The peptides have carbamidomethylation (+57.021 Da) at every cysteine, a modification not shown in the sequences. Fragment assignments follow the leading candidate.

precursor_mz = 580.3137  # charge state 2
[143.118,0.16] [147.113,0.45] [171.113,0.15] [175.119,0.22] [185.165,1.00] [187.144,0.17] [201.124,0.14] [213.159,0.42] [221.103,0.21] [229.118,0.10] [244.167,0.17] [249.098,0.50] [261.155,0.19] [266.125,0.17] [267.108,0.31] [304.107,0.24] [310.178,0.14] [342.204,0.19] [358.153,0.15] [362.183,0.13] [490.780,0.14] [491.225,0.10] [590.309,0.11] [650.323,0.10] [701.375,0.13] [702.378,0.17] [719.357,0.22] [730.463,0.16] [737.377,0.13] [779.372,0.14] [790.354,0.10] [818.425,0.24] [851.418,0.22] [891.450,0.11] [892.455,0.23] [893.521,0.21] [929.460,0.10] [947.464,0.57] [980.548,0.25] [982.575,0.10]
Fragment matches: 147.113 = y1 +K | 261.155 = y2 +N | 719.357 = y6 | 818.425 = y7 +V | 947.464 = y8 +E | 213.159 = b2 +LV | 342.204 = b3 +E | 929.460 = y8-H2O | 185.165 = a2
Peptide: LVEVTEEVNK (confidence 0.99)
Formula: C50H86N12O19 | Monoisotopic mass: 1158.6132 Da | Backbone bonds with an ion: 5 of 9 | Source protein: Shootin-1 (SHTN1, A0A3Q1MCX8) | Species: Bos taurus

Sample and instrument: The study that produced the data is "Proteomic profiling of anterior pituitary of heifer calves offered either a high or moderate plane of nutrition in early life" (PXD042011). Organism of origin: Bos taurus. Digested with trypsin. The instrument in this experiment was Q Exactive HF; ions were fragmented by HCD.